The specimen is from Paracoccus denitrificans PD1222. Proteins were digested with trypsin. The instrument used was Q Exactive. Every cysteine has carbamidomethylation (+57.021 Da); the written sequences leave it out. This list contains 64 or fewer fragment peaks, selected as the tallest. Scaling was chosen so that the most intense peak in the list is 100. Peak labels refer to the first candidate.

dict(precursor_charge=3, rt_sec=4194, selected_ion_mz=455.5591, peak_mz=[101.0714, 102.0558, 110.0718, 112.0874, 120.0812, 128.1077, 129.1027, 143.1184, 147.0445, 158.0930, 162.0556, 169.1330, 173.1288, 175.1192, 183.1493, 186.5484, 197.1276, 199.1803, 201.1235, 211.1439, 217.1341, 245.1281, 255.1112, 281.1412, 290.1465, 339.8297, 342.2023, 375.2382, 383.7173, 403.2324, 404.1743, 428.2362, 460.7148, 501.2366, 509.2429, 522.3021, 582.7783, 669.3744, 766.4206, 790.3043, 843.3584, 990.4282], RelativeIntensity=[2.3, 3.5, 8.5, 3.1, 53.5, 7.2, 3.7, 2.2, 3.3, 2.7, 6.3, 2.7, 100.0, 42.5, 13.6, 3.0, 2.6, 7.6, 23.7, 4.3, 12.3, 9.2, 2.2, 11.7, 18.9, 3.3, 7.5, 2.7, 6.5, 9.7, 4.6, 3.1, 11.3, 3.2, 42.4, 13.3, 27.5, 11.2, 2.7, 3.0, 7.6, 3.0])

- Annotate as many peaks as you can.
  175.1192  y1
290.1465  y2
281.1412  y4++
404.1743  y6++
460.7148  y7++
509.2429  y8++
339.8297  y8+++
582.7783  y9++
201.1235  b2
158.0930  y1-NH3
428.2362  y3-H2O
173.1288  a2
183.1493  PL-CO internal
211.1439  PL internal
217.1341  FP-CO internal
245.1281  FP internal
112.0874  Imm-R-NH3
120.0812  Imm-F

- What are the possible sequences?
  SIFPLMDDRDR
Reliability: 99%